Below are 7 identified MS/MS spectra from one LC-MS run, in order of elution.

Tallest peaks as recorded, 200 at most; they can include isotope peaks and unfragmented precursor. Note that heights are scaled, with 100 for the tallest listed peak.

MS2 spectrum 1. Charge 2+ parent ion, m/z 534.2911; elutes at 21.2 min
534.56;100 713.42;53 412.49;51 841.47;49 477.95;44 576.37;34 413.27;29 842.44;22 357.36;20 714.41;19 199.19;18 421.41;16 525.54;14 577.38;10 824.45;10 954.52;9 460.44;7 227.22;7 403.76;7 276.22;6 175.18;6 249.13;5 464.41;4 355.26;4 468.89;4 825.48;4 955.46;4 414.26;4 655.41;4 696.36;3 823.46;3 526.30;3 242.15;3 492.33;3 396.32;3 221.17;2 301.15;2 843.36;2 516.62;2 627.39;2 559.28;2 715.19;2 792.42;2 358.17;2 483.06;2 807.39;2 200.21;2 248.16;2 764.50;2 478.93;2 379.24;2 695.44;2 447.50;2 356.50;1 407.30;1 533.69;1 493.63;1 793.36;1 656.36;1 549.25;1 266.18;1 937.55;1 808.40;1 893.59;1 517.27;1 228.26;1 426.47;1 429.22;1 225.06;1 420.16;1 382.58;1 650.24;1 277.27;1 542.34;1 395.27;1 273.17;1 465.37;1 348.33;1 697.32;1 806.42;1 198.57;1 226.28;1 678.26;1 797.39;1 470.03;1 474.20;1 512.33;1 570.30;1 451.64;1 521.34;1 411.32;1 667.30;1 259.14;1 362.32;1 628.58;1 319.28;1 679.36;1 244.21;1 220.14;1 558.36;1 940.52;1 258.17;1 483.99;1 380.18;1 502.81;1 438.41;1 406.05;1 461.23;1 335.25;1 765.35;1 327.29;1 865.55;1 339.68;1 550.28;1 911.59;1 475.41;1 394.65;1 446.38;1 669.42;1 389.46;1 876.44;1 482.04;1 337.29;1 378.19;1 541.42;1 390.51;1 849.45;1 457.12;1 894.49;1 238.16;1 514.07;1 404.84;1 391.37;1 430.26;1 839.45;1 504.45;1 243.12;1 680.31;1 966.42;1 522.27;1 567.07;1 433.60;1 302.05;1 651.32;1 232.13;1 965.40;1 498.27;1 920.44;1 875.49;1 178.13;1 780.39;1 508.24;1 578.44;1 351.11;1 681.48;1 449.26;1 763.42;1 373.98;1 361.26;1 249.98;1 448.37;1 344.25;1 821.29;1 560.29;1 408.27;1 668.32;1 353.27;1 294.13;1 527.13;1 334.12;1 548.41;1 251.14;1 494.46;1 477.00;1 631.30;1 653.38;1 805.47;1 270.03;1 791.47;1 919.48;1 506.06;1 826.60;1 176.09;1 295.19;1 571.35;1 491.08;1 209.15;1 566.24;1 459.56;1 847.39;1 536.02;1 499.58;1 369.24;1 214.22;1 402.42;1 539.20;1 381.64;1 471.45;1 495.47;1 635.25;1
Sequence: ILQHYHTR, 0.99
Modified residues: none
Assigned peaks: 175.18 -> y1 | 199.19 -> a2 | 227.22 -> b2 | 276.22 -> y2 | 355.26 -> b3 | 357.36 -> y5²⁺ | 396.32 -> y3-NH3 | 421.41 -> y6²⁺ | 464.41 -> a4 | 477.95 -> y7²⁺ | 492.33 -> b4 | 525.54 -> precursor-H2O²⁺ | 559.28 -> y4-NH3 | 560.29 -> y4-NH3 isotope | 576.37 -> y4 | 577.38 -> y4 isotope | 627.39 -> a5 | 655.41 -> b5 | 656.36 -> b5 isotope | 695.44 -> y5-H2O | 696.36 -> y5-NH3 | 697.32 -> y5-NH3 isotope | 713.42 -> y5 | 714.41 -> y5 isotope | 764.50 -> a6 | 792.42 -> b6 | 823.46 -> y6-H2O | 824.45 -> y6-NH3 | 825.48 -> y6-NH3 isotope | 841.47 -> y6 | 842.44 -> y6 isotope | 893.59 -> b7 | 894.49 -> b7 isotope | 937.55 -> y7-NH3 | 954.52 -> y7 | 955.46 -> y7 isotope

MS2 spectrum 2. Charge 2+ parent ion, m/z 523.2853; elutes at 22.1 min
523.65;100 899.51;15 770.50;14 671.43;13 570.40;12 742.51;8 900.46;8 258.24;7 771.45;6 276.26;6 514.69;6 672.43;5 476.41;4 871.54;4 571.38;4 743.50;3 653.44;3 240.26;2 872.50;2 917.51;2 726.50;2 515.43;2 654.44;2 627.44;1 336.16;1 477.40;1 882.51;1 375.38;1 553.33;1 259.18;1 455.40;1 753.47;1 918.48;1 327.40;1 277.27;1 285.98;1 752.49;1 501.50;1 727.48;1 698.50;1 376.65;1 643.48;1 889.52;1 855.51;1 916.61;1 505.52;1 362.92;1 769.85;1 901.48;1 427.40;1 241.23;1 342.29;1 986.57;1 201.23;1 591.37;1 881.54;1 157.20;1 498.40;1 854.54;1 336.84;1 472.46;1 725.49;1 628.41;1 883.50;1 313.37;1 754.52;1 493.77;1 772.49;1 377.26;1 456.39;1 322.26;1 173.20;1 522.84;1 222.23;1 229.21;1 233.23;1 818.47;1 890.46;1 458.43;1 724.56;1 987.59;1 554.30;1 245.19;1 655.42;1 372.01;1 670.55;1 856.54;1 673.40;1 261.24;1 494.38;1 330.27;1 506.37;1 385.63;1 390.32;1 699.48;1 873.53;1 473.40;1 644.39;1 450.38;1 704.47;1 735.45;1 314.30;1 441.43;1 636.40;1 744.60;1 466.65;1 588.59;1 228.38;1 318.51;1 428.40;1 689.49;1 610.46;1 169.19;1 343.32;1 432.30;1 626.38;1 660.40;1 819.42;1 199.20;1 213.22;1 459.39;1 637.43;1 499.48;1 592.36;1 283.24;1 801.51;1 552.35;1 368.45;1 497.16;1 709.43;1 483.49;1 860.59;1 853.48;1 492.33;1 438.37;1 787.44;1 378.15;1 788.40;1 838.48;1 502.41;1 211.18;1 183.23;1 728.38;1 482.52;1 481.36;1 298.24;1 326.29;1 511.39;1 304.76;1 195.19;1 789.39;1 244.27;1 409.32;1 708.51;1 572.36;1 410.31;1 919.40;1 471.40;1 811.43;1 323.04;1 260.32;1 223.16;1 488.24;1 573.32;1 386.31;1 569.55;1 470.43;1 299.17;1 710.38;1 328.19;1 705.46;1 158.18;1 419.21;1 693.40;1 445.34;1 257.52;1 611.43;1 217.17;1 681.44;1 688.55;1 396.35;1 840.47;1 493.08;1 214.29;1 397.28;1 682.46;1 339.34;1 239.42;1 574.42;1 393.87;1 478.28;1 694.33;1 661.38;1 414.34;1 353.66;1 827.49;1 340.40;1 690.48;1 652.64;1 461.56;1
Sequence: RANIDTVEK, 0.99
Modified residues: none
Assigned peaks: 258.24 -> y2-H2O | 276.26 -> y2 | 342.29 -> b3 | 375.38 -> y3 | 427.40 -> a4 | 455.40 -> b4 | 456.39 -> b4 isotope | 476.41 -> y4 | 477.40 -> y4 isotope | 514.69 -> precursor-H2O²⁺ | 553.33 -> b5-NH3 | 554.30 -> b5-NH3 isotope | 570.40 -> b5 | 571.38 -> b5 isotope | 591.37 -> y5 | 592.36 -> y5 isotope | 643.48 -> a6 | 653.44 -> b6-H2O | 654.44 -> b6-H2O isotope | 671.43 -> b6 | 672.43 -> b6 isotope | 752.49 -> b7-H2O | 753.47 -> b7-NH3 | 754.52 -> b7-NH3 isotope | 770.50 -> b7 | 771.45 -> b7 isotope | 881.54 -> b8-H2O | 882.51 -> b8-NH3 | 883.50 -> b8-NH3 isotope | 889.52 -> y8 | 890.46 -> y8 isotope | 899.51 -> b8 | 900.46 -> b8 isotope

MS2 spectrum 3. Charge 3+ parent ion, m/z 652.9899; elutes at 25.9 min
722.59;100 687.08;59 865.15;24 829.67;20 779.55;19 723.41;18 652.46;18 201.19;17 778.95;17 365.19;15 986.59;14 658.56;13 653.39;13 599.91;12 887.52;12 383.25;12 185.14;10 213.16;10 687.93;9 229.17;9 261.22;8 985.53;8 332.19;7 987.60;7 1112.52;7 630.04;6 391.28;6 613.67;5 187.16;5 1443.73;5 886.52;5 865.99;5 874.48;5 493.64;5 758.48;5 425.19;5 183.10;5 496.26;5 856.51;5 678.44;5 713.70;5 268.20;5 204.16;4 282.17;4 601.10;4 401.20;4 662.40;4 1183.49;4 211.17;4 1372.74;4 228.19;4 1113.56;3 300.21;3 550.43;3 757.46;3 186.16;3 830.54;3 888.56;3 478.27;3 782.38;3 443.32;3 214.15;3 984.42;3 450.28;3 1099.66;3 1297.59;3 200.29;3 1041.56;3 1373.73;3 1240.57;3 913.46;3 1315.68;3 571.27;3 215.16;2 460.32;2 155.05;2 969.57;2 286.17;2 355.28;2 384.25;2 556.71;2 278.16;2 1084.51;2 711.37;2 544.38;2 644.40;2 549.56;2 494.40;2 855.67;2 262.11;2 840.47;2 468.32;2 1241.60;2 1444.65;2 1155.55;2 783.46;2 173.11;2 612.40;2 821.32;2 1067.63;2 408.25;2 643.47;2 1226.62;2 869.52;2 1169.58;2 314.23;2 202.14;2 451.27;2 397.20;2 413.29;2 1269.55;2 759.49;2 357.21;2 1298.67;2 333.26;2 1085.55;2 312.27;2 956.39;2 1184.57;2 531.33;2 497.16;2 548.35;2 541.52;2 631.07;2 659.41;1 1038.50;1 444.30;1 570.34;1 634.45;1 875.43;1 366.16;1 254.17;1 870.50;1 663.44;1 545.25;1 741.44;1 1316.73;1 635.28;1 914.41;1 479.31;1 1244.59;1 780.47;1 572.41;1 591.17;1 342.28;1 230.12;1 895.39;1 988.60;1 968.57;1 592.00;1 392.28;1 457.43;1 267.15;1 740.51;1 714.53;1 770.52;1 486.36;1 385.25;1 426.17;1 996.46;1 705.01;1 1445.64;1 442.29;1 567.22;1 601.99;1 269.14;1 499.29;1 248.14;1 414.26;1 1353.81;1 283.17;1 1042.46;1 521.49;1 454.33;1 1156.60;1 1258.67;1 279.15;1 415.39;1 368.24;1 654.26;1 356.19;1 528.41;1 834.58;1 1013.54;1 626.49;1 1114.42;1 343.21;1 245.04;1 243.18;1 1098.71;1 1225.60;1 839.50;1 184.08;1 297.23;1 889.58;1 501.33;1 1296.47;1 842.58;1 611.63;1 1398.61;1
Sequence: EVATIAGGGGGGRPDMAQAGGK, 0.99
Modified residues: none
Assigned peaks: 187.16 -> y2-NH3 | 201.19 -> a2 | 204.16 -> y2 | 211.17 -> b2-H2O | 229.17 -> b2 | 261.22 -> y3 | 282.17 -> b3-H2O | 300.21 -> b3 | 332.19 -> y4 | 383.25 -> b4-H2O | 384.25 -> b4-H2O isotope | 401.20 -> b4 | 460.32 -> y5 | 544.38 -> y11²⁺ | 630.04 -> y14²⁺ | 644.40 -> y7-H2O | 658.56 -> y15²⁺ | 662.40 -> y7 | 663.44 -> y7 isotope | 687.08 -> y16²⁺ | 722.59 -> y17²⁺ | 778.95 -> y18²⁺ | 829.67 -> y19²⁺ | 865.15 -> y20²⁺ | 874.48 -> y9 | 875.43 -> y9 isotope | 1315.68 -> y15 | 1316.73 -> y15 isotope | 1372.74 -> y16 | 1373.73 -> y16 isotope | 1443.73 -> y17 | 1444.65 -> y17 isotope

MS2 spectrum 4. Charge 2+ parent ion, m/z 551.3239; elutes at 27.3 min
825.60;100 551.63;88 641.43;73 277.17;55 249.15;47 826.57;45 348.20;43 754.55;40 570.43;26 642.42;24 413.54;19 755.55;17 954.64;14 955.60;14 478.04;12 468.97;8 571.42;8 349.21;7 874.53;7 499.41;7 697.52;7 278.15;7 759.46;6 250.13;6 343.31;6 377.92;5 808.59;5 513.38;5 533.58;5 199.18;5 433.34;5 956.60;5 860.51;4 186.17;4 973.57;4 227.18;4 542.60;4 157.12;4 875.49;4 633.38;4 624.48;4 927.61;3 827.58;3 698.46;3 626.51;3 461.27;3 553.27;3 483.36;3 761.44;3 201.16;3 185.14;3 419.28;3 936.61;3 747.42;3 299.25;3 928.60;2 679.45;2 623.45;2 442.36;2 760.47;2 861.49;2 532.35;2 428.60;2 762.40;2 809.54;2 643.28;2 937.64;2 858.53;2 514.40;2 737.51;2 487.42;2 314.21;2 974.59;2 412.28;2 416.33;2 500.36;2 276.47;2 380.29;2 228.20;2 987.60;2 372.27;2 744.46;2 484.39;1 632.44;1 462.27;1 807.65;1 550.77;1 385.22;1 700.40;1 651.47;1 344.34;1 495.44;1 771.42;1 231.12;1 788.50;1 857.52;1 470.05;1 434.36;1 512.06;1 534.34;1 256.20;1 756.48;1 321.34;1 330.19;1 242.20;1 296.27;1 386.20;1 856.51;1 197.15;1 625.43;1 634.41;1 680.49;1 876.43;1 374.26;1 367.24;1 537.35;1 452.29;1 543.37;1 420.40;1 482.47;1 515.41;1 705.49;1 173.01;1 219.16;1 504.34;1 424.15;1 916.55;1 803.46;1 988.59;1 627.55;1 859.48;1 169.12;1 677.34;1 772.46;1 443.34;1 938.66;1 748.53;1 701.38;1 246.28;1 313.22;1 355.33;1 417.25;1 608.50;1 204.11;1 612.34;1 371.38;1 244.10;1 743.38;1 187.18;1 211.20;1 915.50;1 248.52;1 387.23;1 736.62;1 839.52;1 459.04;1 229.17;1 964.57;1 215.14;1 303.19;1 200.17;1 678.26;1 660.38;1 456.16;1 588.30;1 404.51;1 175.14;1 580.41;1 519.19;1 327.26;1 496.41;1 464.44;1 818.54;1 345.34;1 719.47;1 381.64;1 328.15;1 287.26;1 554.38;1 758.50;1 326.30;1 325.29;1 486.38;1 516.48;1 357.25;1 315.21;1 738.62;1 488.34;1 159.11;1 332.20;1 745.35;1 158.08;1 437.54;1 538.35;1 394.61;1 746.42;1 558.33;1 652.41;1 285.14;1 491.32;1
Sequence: FEALAARPVK, 0.99
Modified residues: none
Assigned peaks: 249.15 -> a2 | 277.17 -> b2 | 343.31 -> y3 | 348.20 -> b3 | 413.54 -> y8²⁺ | 433.34 -> a4 | 461.27 -> b4 | 468.97 -> y9-H2O²⁺ | 478.04 -> y9²⁺ | 499.41 -> y4 | 500.36 -> y4 isotope | 532.35 -> b5 | 570.43 -> y5 | 571.42 -> y5 isotope | 623.45 -> y6-H2O | 624.48 -> y6-NH3 | 625.43 -> y6-NH3 isotope | 641.43 -> y6 | 642.42 -> y6 isotope | 754.55 -> y7 | 755.55 -> y7 isotope | 759.46 -> b7 | 760.47 -> b7 isotope | 808.59 -> y8-NH3 | 809.54 -> y8-NH3 isotope | 825.60 -> y8 | 826.57 -> y8 isotope | 927.61 -> a9 | 936.61 -> y9-H2O | 937.64 -> y9-H2O isotope | 954.64 -> y9 | 955.60 -> b9 | 956.60 -> b9 isotope

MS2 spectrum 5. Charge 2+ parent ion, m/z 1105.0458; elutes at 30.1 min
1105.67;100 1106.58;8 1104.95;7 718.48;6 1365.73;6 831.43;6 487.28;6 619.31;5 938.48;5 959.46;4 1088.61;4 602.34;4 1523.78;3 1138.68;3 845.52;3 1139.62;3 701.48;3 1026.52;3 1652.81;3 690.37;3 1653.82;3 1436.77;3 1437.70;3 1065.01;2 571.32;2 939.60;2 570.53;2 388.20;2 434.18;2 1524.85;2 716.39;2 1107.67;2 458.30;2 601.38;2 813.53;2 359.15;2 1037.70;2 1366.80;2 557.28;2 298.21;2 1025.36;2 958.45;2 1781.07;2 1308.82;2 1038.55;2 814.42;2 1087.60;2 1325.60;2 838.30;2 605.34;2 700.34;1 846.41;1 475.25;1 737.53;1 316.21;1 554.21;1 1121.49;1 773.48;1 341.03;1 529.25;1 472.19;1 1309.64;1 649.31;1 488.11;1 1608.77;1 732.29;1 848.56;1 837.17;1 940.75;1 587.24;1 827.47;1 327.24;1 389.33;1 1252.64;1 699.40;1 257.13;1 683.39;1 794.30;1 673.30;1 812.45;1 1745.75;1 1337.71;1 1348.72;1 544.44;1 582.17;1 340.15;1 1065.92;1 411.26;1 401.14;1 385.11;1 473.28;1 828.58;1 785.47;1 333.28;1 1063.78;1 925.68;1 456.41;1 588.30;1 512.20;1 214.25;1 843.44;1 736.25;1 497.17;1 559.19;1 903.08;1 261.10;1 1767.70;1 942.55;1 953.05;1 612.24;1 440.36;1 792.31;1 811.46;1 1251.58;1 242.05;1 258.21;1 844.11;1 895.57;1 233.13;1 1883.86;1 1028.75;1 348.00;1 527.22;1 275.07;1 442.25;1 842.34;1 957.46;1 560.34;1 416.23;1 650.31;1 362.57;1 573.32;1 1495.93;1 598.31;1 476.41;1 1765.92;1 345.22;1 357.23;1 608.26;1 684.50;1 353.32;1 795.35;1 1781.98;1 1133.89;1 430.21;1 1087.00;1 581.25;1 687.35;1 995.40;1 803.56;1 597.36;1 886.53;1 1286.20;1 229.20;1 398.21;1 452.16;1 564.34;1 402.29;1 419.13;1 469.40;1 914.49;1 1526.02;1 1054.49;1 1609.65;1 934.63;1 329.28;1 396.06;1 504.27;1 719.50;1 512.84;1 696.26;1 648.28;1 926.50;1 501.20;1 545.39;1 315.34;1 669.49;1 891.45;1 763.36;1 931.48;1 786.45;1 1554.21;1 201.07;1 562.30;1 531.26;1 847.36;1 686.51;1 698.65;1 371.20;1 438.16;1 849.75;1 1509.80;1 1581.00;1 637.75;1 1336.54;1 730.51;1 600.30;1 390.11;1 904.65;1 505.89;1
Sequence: VESIQESAGGLTVTTSSQTGEK, 0.99
Modified residues: none
Assigned peaks: 201.07 -> a2 | 229.20 -> b2 | 298.21 -> b3-H2O | 316.21 -> b3 | 333.28 -> y3 | 411.26 -> b4-H2O | 416.23 -> y4-H2O | 434.18 -> y4 | 557.28 -> b5 | 562.30 -> y5 | 649.31 -> y6 | 686.51 -> b6 | 773.48 -> b7 | 938.48 -> y9 | 939.60 -> y9 isotope | 958.45 -> b10 | 1054.49 -> b11-NH3 | 1138.68 -> y11 | 1251.58 -> y12 | 1308.82 -> y13 | 1309.64 -> y13 isotope | 1348.72 -> y14-NH3 | 1365.73 -> y14 | 1366.80 -> y14 isotope | 1436.77 -> y15 | 1437.70 -> y15 isotope | 1523.78 -> y16 | 1524.85 -> y16 isotope | 1652.81 -> y17 | 1653.82 -> y17 isotope

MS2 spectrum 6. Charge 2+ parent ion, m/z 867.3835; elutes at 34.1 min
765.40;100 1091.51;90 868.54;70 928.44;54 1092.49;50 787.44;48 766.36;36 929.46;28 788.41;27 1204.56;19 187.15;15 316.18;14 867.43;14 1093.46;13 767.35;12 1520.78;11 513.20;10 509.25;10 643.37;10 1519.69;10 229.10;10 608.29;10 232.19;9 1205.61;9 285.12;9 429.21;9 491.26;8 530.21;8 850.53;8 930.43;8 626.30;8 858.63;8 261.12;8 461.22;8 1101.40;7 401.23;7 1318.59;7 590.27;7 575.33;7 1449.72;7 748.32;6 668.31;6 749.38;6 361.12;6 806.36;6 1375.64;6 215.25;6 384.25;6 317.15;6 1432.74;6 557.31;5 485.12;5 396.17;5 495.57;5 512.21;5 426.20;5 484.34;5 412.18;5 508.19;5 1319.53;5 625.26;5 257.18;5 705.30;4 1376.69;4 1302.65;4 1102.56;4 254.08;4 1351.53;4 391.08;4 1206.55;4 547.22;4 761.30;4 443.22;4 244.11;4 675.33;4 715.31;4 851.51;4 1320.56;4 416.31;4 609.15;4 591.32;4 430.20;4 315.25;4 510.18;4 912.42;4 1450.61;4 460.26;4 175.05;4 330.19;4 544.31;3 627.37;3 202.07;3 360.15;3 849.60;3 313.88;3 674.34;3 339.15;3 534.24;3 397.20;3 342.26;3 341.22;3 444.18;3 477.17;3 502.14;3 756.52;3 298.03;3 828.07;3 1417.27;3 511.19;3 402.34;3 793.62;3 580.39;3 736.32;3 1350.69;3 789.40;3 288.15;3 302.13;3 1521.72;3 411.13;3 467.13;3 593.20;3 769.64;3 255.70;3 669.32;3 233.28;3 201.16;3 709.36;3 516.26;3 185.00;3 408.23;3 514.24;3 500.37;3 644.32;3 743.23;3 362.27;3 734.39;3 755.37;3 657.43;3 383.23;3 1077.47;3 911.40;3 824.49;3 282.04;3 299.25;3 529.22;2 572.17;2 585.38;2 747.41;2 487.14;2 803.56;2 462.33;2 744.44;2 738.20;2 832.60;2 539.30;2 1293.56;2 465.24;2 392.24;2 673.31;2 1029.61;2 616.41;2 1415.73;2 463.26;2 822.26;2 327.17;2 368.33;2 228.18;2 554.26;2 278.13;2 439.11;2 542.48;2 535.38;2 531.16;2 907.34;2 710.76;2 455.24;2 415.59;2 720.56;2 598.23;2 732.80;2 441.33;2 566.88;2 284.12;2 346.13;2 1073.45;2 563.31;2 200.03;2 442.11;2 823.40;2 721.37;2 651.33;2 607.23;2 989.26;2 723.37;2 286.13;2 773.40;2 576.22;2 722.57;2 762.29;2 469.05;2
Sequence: DVSGGNIYYPC(cam)FEGR, 0.99
Modified residues: carbamidomethylation on C11
Assigned peaks: 187.15 -> a2 | 232.19 -> y2 | 284.12 -> b3-H2O | 285.12 -> b3-NH3 | 302.13 -> b3 | 341.22 -> b4-H2O | 416.31 -> b5 | 491.26 -> y4-NH3 | 512.21 -> b6-H2O | 513.20 -> b6-NH3 | 514.24 -> b6-NH3 isotope | 530.21 -> b6 | 531.16 -> b6 isotope | 626.30 -> b7-NH3 | 627.37 -> b7-NH3 isotope | 643.37 -> b7 | 644.32 -> b7 isotope | 668.31 -> y5 | 669.32 -> y5 isotope | 747.41 -> y6-H2O | 748.32 -> y6-NH3 | 765.40 -> y6 | 766.36 -> y6 isotope | 806.36 -> b8 | 928.44 -> y7 | 929.46 -> y7 isotope | 1073.45 -> y8-H2O | 1091.51 -> y8 | 1092.49 -> y8 isotope | 1204.56 -> y9 | 1205.61 -> y9 isotope | 1318.59 -> y10 | 1319.53 -> y10 isotope | 1375.64 -> y11 | 1376.69 -> y11 isotope | 1432.74 -> y12 | 1519.69 -> y13 | 1520.78 -> y13 isotope

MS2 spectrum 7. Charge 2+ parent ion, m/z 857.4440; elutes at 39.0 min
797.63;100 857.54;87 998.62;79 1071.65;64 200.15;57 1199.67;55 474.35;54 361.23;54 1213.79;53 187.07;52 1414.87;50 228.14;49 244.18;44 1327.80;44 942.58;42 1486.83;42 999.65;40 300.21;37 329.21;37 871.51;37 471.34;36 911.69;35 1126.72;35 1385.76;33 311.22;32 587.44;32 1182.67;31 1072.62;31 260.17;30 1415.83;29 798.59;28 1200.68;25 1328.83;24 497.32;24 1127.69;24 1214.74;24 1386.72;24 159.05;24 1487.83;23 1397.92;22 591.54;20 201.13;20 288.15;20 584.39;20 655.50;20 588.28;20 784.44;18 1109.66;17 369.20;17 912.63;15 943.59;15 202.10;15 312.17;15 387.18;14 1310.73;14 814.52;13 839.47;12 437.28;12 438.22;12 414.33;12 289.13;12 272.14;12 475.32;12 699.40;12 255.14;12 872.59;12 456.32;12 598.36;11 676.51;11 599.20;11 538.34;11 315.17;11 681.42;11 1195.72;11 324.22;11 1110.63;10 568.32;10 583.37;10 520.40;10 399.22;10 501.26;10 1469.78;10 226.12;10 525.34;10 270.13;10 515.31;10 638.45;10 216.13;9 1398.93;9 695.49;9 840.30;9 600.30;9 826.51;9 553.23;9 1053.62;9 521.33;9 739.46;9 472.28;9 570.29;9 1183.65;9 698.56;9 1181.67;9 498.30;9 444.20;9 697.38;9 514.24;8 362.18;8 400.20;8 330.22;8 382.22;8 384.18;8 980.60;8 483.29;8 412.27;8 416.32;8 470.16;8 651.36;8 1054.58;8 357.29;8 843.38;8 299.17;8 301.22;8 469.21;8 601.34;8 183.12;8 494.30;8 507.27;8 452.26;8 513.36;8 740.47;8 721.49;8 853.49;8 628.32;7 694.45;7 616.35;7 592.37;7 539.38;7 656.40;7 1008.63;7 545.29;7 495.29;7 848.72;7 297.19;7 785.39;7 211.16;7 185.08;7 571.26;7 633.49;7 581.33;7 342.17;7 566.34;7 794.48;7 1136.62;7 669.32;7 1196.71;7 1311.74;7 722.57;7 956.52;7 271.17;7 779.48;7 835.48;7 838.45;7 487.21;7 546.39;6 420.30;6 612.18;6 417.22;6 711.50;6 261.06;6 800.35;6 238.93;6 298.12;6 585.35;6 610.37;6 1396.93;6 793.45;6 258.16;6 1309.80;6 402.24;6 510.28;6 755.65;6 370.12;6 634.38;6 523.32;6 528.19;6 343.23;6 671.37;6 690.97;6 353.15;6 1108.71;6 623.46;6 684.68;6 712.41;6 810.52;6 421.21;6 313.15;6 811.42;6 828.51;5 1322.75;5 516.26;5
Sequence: NITWQEASEALGGLPK, 0.99
Modified residues: none
Assigned peaks: 159.05 -> Imm-W | 200.15 -> a2 | 211.16 -> b2-NH3 | 228.14 -> b2 | 244.18 -> y2 | 311.22 -> b3-H2O | 329.21 -> b3 | 357.29 -> y3 | 414.33 -> y4 | 471.34 -> y5 | 472.28 -> y5 isotope | 487.21 -> a4 | 497.32 -> b4-H2O | 515.31 -> b4 | 584.39 -> y6 | 585.35 -> y6 isotope | 638.45 -> y7-NH3 | 655.50 -> y7 | 656.40 -> y7 isotope | 784.44 -> y8 | 785.39 -> y8 isotope | 826.51 -> b7-NH3 | 843.38 -> b7 | 853.49 -> y9-H2O | 871.51 -> y9 | 872.59 -> y9 isotope | 942.58 -> y10 | 943.59 -> y10 isotope | 1053.62 -> y11-H2O | 1071.65 -> y11 | 1072.62 -> y11 isotope | 1181.67 -> y12-H2O | 1199.67 -> y12 | 1200.68 -> y12 isotope | 1385.76 -> y13 | 1386.72 -> y13 isotope | 1469.78 -> y14-NH3 | 1486.83 -> y14 | 1487.83 -> y14 isotope

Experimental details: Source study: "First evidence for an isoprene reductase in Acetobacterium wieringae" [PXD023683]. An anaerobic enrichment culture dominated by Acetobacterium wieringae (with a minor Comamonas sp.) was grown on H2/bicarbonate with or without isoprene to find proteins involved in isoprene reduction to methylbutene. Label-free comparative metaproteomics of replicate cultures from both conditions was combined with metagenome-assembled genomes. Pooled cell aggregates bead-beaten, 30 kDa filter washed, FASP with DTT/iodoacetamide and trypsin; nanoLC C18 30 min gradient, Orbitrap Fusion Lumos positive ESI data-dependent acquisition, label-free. Experimental condition: organism: enrichment culture (Acetobacterium wieringae and Comamonas sp.); material: cells; medium: H2/bicarbonate minimal medium; treatment: isoprene; time: 10 days. The proteins underwent trypsin digestion. Note that the data were acquired on Orbitrap Fusion Lumos with HCD fragmentation. Fragment masses are of low resolution, good to about 0.5 m/z.